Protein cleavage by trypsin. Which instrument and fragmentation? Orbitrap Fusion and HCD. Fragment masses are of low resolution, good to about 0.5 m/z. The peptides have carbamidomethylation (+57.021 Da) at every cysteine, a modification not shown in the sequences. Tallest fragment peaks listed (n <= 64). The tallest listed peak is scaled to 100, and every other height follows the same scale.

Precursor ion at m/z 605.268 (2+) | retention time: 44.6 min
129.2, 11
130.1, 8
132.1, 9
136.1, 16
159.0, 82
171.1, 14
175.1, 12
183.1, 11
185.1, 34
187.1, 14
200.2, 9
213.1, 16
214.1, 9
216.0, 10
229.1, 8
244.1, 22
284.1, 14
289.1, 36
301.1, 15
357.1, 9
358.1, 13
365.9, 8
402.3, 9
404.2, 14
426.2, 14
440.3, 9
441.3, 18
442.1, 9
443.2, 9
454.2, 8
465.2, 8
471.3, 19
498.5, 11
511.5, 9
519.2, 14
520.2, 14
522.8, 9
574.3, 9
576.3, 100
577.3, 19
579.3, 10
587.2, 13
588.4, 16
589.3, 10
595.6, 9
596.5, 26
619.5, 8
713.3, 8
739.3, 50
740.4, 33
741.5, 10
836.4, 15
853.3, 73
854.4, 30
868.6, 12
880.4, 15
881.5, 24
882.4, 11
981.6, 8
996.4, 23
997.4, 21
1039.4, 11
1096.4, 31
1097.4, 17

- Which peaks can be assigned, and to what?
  [(175.1, "y1 +R"), (289.1, "y2 +N"), (404.2, "y3 +D"), (519.2, "y4 +D"), (576.3, "y5 +G"), (739.3, "y6 +Y"), (853.3, "y7 +N"), (1039.4, "y8 +W"), (520.2, "y8++"), (1096.4, "y9 +G"), (171.1, "b2 +LG"), (357.1, "b3 +W"), (471.3, "b4 +N"), (454.2, "b4-NH3"), (596.5, "prec-H2O++"), (136.1, "immonium Y"), (159.0, "immonium W"), (577.3, "y5 iso1"), (854.4, "y7 iso1"), (1097.4, "y9 iso1")]

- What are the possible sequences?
  LGWNYGDDNR
Probability correct: 99%
Alternative assignments: none

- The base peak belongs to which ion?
  m/z 576.3 is y5: the last 5 residues (GDDNR), charge 1+.